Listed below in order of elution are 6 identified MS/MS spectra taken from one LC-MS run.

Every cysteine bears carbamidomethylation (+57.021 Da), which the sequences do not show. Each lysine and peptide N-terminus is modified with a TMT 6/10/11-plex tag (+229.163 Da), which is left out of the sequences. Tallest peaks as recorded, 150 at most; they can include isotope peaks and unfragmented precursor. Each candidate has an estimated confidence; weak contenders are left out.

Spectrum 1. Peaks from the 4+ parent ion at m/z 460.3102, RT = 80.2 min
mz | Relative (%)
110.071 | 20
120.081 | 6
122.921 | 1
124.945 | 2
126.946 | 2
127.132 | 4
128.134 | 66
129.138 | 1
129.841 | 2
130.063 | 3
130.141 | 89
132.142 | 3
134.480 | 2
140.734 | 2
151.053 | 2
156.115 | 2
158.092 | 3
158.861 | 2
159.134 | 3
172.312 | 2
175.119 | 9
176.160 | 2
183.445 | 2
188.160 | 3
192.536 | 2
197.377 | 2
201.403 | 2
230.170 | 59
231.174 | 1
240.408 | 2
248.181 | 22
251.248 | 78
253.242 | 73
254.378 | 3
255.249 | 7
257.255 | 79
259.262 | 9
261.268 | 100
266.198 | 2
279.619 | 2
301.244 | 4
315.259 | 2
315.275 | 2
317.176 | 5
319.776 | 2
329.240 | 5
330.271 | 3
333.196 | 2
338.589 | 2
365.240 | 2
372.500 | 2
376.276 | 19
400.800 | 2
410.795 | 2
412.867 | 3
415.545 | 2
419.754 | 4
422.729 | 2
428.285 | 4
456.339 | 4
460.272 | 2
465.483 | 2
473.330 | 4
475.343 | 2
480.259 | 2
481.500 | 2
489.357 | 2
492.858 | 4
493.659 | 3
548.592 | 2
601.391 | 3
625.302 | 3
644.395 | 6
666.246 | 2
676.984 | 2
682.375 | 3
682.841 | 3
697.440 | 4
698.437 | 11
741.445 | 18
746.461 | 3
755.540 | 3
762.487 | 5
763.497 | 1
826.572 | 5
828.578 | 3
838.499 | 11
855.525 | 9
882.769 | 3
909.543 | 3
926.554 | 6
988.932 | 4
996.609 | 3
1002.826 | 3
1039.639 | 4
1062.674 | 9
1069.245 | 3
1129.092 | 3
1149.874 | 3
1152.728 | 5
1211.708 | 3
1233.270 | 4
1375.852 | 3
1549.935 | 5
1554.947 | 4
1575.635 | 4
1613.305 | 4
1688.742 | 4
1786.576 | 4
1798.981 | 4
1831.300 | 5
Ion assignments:
127.132,reporter
128.134,reporter
129.138,reporter
130.141,reporter
230.170,intact tag
231.174,intact tag isotope
301.244,a1+
329.240,b1+
376.276,y1+
419.754,y5-NH3++
644.395,y3-NH3+
741.445,y4-NH3+
838.499,y5-NH3+
855.525,y5+
909.543,y6-NH3+
926.554,y6+
1039.639,y7+
1152.728,y8+
Potential peptides: {"VKIIAPPERK": "good, 90%"}
Elemental formula: C77[13C]12H155N18[15N]3O19
Error: -0.3 ppm
Neutral mass: 1837.212 Da
Residues the ladder does not order: P6-R9

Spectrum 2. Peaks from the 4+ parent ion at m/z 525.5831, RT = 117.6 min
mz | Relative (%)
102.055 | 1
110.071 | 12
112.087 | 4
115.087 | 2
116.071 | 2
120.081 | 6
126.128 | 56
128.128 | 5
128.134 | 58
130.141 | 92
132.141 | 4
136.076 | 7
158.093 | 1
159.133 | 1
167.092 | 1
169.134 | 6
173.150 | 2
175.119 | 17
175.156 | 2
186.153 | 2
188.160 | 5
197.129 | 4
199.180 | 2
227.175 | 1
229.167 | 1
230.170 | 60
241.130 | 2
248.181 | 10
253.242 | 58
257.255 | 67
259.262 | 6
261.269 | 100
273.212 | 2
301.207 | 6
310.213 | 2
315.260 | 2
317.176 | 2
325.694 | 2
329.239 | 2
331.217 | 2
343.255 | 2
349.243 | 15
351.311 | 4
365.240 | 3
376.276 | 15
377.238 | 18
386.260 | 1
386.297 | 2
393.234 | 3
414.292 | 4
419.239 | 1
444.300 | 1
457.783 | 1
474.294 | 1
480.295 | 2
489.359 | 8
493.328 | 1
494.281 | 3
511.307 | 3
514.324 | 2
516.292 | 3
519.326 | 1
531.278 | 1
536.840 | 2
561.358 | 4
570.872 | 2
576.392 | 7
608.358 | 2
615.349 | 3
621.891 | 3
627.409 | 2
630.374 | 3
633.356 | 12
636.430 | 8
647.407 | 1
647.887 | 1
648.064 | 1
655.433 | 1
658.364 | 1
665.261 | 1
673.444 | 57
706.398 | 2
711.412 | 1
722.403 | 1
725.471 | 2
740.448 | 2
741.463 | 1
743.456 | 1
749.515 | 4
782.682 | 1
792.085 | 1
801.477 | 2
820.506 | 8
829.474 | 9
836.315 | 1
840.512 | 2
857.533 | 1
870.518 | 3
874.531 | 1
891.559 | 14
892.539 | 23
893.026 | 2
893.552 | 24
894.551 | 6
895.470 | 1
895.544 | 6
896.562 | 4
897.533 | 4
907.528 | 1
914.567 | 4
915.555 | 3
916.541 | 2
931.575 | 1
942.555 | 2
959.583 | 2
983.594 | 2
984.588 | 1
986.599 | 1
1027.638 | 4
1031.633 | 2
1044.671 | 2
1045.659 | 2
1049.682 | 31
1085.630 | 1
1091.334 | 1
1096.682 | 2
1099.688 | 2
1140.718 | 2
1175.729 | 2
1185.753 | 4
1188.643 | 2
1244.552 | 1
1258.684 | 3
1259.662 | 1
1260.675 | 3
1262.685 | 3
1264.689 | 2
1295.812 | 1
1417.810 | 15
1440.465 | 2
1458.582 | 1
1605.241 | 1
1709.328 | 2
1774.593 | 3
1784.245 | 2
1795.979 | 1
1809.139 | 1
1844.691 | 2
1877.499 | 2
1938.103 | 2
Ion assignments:
112.087,Imm-R-NH3
126.128,reporter
128.128,reporter
128.134,reporter
130.141,reporter
136.076,Imm-Y
158.093,y1-NH3+
175.119,y1+
230.170,intact tag
317.176,b3-NH3++
325.694,b3++
365.240,a1+
393.234,b1+
457.783,y6++
480.295,b6++
494.281,b2+
514.324,y7++
536.840,b7++
570.872,y8++
621.891,b9++
627.409,y9++
630.374,y3-NH3+
633.356,b3-NH3+
647.407,y3+
725.471,y11++
743.456,y4-NH3+
829.474,b5-NH3+
840.512,y5-NH3+
857.533,y5+
896.562,y6-H2O+
897.533,y6-NH3+
914.567,y6+
942.555,b6-NH3+
959.583,b6+
1027.638,y7+
1140.718,y8+
1185.753,b8+
Potential peptides: {"YTRPVIILGPLKDR": "good, 90%"}
Elemental formula: C92[13C]8H169N23[15N]2O23
Error: +0.0 ppm
Neutral mass: 2098.303 Da
Residues the ladder does not order: P4-V5, P10-L11, K12-D13

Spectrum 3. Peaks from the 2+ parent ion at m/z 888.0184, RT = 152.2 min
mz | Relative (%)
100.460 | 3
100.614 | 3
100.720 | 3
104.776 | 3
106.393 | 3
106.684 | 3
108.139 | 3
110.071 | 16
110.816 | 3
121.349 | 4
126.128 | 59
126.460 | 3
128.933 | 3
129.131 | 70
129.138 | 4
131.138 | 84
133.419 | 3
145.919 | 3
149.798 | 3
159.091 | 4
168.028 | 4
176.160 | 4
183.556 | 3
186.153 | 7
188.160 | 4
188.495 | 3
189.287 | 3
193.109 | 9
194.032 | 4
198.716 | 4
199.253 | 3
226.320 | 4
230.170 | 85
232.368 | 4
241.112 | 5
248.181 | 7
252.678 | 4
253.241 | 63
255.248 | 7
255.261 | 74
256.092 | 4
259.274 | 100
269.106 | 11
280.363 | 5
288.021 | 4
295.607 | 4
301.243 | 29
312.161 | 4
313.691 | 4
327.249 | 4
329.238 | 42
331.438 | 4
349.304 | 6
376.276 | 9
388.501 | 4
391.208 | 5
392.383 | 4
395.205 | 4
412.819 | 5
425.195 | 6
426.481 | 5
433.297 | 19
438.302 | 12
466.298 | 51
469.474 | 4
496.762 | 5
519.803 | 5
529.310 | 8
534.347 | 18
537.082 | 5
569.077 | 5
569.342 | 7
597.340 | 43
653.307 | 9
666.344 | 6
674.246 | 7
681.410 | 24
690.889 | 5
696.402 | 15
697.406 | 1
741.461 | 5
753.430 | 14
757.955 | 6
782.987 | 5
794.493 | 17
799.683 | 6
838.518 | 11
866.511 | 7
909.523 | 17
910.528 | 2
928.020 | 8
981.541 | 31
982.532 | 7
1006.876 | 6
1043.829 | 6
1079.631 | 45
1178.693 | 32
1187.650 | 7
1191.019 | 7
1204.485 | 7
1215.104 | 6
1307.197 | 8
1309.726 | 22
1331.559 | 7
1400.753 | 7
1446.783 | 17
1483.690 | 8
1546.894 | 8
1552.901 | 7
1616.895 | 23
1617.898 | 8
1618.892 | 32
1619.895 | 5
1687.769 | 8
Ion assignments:
110.071,Imm-H
126.128,reporter
129.131,reporter
129.138,reporter
131.138,reporter
230.170,intact tag
301.243,a1+
329.238,b1+
376.276,y1+
425.195,internal HMVG
433.297,y2+
438.302,a2+
466.298,b2+
534.347,y3+
569.342,a3+
597.340,b3+
681.410,y4+
696.402,b4+
697.406,b4+ isotope
753.430,b5+
794.493,y5+
838.518,a6+
866.511,b6+
909.523,y6+
910.528,y6+ isotope
981.541,b7+
1079.631,y8+
1178.693,y9+
1309.726,y10+
1446.783,y11+
Potential peptides: {"VHMVGIDIFTGK": "firm, 99%"}
Elemental formula: C76[13C]8H137N17[15N]2O20S
Error: +0.3 ppm
Neutral mass: 1774.022 Da
Residues the ladder does not order: none

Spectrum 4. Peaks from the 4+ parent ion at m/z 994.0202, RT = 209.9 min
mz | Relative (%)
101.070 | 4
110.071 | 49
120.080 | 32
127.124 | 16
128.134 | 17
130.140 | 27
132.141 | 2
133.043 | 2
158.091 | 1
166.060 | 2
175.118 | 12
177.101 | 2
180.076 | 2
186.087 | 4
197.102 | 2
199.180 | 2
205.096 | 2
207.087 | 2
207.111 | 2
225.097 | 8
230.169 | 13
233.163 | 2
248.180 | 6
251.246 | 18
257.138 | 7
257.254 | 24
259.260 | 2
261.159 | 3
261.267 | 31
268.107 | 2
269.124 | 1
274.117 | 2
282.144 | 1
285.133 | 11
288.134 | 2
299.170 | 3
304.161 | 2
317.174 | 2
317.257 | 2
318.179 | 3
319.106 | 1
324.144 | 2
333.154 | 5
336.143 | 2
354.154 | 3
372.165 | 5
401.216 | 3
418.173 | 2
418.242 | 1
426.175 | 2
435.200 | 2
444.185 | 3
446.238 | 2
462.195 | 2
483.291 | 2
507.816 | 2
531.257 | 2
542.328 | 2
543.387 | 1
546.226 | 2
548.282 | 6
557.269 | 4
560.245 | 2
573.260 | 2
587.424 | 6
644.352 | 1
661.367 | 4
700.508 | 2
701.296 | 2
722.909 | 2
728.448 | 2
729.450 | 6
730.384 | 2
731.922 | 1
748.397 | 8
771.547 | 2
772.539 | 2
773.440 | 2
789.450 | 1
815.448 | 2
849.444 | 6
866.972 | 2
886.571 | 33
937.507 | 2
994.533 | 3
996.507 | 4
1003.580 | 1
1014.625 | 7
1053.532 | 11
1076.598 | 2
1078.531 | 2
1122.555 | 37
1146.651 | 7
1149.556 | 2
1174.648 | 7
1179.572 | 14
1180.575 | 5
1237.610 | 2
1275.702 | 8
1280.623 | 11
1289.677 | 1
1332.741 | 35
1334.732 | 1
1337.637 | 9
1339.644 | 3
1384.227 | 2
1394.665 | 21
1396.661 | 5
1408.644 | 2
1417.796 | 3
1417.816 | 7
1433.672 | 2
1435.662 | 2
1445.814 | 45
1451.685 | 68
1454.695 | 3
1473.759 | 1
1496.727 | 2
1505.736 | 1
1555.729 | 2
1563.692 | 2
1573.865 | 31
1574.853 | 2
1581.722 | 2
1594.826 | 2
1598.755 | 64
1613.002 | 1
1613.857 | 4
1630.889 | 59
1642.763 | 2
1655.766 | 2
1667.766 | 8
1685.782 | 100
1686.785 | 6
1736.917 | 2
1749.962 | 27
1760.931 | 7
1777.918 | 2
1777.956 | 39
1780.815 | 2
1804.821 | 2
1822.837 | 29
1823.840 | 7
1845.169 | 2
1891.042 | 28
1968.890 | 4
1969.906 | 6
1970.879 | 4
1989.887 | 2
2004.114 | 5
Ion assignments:
101.070,Imm-Q
110.071,Imm-H
120.080,Imm-F
127.124,reporter
128.134,reporter
130.140,reporter
133.043,Imm-C(cam)
158.091,y1-NH3+
175.118,y1+
177.101,internal GF-CO
186.087,internal QG
205.096,internal GF
230.169,intact tag
233.163,internal FL-CO
261.159,internal FL
299.170,internal GLQ
304.161,y2+
318.179,internal GFL
319.106,internal CTG
333.154,internal QGF
418.173,y3-NH3+
435.200,y3+
446.238,internal LQGF
507.816,b5++
531.257,y4-NH3+
548.282,y4+
587.424,b1+
661.367,y5+
700.508,b2+
730.384,y6-H2O+
748.397,y6+
771.547,b3+
849.444,y7+
886.571,b4+
1014.625,b5+
1174.648,b6+
1275.702,b7+
1289.677,b19-NH3++
1417.816,a9+
1445.814,b9+
1573.865,b10+
1613.857,b11-NH3+
1630.889,b11+
1749.962,a12+
1760.931,b12-NH3+
1777.956,b12+
1891.042,b13+
2004.114,b14+
Potential peptides: {"KLADQCTGLQGFLIFH(ox)SFGGGTGSGLTSLLMER": "firm, 98%"}
Elemental formula: C170[13C]8H284N44[15N]2O52S2
Error: -3.2 ppm
Neutral mass: 3972.052 Da
Residues the ladder does not order: G8-L9, F15-L26

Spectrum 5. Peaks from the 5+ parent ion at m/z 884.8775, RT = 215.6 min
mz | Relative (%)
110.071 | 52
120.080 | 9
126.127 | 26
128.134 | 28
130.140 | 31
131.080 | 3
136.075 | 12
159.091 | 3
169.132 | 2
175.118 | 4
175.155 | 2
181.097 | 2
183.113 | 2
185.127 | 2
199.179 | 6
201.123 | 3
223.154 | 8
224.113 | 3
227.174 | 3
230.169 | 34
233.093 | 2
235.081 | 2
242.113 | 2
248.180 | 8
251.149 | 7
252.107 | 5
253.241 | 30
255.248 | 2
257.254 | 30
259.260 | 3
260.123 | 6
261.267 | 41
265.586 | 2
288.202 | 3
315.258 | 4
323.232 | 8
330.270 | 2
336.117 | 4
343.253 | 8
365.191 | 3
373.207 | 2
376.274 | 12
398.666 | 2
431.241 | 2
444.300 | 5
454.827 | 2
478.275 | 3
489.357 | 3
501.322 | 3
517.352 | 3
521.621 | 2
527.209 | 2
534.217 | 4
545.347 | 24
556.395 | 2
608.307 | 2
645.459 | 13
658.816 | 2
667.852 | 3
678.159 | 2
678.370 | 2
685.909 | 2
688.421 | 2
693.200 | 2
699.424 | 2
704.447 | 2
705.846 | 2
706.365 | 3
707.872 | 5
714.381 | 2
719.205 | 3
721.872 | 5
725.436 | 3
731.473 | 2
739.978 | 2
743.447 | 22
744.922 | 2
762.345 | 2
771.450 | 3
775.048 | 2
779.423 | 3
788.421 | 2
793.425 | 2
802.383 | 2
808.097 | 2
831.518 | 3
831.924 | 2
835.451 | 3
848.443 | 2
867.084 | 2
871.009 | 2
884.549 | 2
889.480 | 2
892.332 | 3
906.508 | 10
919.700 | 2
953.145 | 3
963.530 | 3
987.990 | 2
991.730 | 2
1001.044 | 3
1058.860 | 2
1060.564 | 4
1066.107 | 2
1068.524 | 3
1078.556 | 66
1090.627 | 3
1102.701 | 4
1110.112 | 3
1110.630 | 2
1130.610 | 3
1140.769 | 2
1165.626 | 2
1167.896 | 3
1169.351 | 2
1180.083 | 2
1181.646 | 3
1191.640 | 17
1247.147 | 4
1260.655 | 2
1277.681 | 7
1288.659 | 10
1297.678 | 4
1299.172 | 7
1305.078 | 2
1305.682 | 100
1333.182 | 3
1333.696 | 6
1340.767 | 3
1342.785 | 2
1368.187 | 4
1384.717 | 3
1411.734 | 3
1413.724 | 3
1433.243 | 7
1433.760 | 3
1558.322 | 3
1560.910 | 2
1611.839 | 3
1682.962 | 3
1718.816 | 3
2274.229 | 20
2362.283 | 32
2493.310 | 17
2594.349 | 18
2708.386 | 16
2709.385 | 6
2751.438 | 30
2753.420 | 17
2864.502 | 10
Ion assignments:
110.071,Imm-H
120.080,Imm-F
126.127,reporter
128.134,reporter
130.140,reporter
136.075,Imm-Y
183.113,internal IS-H2O
199.179,internal LI-CO
201.123,internal IS
223.154,internal HL-CO
224.113,internal NH-CO
227.174,internal LI
230.169,intact tag
233.093,internal TM
242.113,internal SAT-H2O
251.149,internal HL
252.107,internal NH
260.123,internal SAT
315.258,a1+
323.232,y3++
336.117,internal YGD
343.253,b1+
365.191,internal LNH
373.207,internal ISAT
376.274,y1+
444.300,b2+
478.275,internal LNHL
517.352,a3+
534.217,internal PTYGD
545.347,b3+
645.459,y3+
721.872,b11++
725.436,b5-H2O+
743.447,b5+
831.518,y5+
906.508,b6+
963.530,b7+
1001.044,y15-NH3++
1078.556,b8+
1181.646,y19++
1191.640,b9+
1247.147,y20++
1277.681,a10+
1288.659,b10-NH3+
1297.678,y21++
1305.682,b10+
1340.767,y10+
1368.187,y23-NH3++
1433.243,y24++
1558.322,y26++
2362.283,y19+
2493.310,y20+
2594.349,y21+
Potential peptides: {"LTTPTYGDLNHLISATMSGVTTCLRFPGQLNADLRK": "firm, 99%"}
Elemental formula: C188[13C]8H321N51[15N]2O58S2
Error: +1.4 ppm
Neutral mass: 4419.351 Da
Residues the ladder does not order: P4-T5, I13-A15, S18-F26, P27-N31, A32-D33, L34-R35

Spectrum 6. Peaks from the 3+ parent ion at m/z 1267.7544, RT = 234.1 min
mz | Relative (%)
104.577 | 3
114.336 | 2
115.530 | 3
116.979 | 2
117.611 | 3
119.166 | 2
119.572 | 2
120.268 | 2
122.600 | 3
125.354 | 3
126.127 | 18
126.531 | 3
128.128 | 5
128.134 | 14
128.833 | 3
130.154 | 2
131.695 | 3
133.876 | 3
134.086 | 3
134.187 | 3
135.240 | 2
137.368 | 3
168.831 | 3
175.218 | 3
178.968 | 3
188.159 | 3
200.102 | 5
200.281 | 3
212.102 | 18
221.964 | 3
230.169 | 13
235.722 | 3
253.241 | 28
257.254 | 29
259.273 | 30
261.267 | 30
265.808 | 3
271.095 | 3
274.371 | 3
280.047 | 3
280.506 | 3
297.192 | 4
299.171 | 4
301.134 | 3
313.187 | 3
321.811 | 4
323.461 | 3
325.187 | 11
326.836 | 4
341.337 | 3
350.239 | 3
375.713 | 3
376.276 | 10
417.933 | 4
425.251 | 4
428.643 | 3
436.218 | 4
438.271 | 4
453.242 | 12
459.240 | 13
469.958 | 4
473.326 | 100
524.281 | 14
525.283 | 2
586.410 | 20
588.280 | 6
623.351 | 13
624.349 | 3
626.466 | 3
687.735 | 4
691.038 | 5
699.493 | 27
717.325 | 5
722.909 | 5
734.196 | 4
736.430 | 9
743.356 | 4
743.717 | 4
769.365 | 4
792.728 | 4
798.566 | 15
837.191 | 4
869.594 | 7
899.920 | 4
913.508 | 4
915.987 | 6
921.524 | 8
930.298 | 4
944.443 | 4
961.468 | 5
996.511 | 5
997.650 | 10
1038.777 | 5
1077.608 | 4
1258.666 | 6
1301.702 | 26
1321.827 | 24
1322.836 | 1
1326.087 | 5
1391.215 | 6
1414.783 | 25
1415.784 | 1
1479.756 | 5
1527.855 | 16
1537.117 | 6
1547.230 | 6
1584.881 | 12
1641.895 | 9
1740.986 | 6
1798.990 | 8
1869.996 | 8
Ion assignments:
126.127,reporter
128.128,reporter
128.134,reporter
200.102,internal AQ
212.102,internal PN
230.169,intact tag
299.171,internal QAV
313.187,internal IAQ
325.187,internal LPN
376.276,y1+
438.271,internal LPNI
453.242,internal PNIQ
459.240,b2+
473.326,y2+
524.281,internal PNIQA
525.283,internal PNIQA isotope
586.410,y3+
588.280,b3+
623.351,internal PNIQAV
624.349,internal PNIQAV isotope
699.493,y4+
717.325,b4+
798.566,y5+
869.594,y6+
921.524,b13++
944.443,b6+
997.650,y7+
1077.608,b16++
1301.702,b7+
1321.827,y10+
1322.836,y10+ isotope
1414.783,b8+
1415.784,b8+ isotope
1527.855,b9+
1584.881,b10+
1641.895,b11+
1740.986,b12+
Potential peptides: {"NDEELNKLLGGVTIAQGGVLPNIQAVLLPK": "firm, 99%"}
Elemental formula: C163[13C]12H297N40[15N]3O49
Error: +0.8 ppm
Neutral mass: 3800.241 Da
Residues the ladder does not order: N1-D2, L5-N6, I14-Q16, G17-L20, P21-I23

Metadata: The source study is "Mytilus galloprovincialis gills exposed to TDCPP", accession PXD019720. Taxon: Mytilus galloprovincialis. Proteins were subjected to digestion with trypsin. Acquisition instrument: LTQ Orbitrap Elite.